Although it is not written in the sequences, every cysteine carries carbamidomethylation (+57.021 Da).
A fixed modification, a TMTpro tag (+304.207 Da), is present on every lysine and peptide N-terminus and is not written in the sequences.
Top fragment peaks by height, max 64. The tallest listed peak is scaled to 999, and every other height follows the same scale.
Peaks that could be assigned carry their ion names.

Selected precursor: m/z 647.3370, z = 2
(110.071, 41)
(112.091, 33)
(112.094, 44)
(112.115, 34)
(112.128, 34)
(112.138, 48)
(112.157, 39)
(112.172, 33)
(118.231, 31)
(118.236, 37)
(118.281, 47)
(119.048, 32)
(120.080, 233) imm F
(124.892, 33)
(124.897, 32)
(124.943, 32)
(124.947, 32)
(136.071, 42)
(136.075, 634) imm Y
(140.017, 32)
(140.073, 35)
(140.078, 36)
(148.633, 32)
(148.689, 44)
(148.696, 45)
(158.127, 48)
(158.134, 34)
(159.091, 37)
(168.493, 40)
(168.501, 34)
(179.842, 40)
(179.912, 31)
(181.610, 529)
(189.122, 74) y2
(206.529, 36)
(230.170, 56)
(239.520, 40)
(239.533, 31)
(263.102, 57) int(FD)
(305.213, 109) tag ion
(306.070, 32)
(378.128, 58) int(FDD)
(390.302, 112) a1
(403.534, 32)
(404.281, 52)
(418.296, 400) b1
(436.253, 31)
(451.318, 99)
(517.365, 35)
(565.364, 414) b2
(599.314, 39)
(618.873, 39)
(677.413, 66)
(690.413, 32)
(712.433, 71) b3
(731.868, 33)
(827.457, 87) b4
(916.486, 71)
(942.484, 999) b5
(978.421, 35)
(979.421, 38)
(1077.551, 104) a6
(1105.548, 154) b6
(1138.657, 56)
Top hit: IFFDDYVA, probability 0.98
PTMs: only the fixed ones; Calculated mass: 1292.6613 Da; Precursor error: -1.5 ppm; Backbone bonds with an ion: 6 of 7; Protein match: Grancalcin (GCA, P28676); Location: 173-180; Neutral mass: 1292.659 Da; Peptide ends: one end was not made by the enzyme; Residues the ladder does not order: V7-A8

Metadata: Sample species: Homo sapiens. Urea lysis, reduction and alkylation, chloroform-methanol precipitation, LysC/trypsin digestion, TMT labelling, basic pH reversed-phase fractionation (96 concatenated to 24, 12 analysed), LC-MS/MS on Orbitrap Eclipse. Sample details: material: Merkel cell carcinoma cells. Digestion of the proteins employed trypsin. Peptides were fragmented with HCD and the spectra were recorded on Orbitrap Eclipse.